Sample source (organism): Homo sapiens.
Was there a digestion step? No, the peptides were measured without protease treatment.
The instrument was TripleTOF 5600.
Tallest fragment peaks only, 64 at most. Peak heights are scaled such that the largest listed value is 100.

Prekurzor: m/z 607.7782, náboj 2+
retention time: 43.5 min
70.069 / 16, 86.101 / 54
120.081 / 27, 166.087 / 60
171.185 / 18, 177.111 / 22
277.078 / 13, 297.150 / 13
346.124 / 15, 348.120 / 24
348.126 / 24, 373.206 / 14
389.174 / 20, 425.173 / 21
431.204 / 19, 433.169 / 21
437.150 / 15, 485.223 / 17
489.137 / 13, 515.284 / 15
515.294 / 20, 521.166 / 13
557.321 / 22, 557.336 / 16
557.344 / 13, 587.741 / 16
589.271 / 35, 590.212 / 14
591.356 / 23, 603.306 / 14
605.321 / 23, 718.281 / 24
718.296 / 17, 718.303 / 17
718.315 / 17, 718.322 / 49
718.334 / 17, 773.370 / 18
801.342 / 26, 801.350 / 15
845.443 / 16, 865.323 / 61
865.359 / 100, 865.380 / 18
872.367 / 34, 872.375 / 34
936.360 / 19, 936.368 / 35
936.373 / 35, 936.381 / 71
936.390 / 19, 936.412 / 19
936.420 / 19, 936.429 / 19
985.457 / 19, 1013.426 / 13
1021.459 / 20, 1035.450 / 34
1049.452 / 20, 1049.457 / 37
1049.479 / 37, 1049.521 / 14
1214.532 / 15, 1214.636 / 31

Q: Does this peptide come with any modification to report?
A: Yes; oxidation on M7.

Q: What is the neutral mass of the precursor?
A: In daltons, 1213.542, from (m/z − 1.00728) × 2.

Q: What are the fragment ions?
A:
166.09 y1
589.27 b5
718.30 b6
865.36 b7
433.17 b7^2
936.38 b8
1049.46 b9
801.34 b7-CH4SO
348.12 internal AEM[Oxidation]
120.08 imm F

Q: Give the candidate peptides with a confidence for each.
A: {"KEMEAEM[Oxidation]ALF": "strong"}

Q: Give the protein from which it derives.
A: RNA-binding protein 42 (RBM42, Q9BTD8), residues 35 to 44.

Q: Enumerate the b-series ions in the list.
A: b5, b6, b7, b8 and b9.

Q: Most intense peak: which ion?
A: m/z 865.359 is labelled b7, which refers to the first 7 residues (KEMEAEM), charge 1+.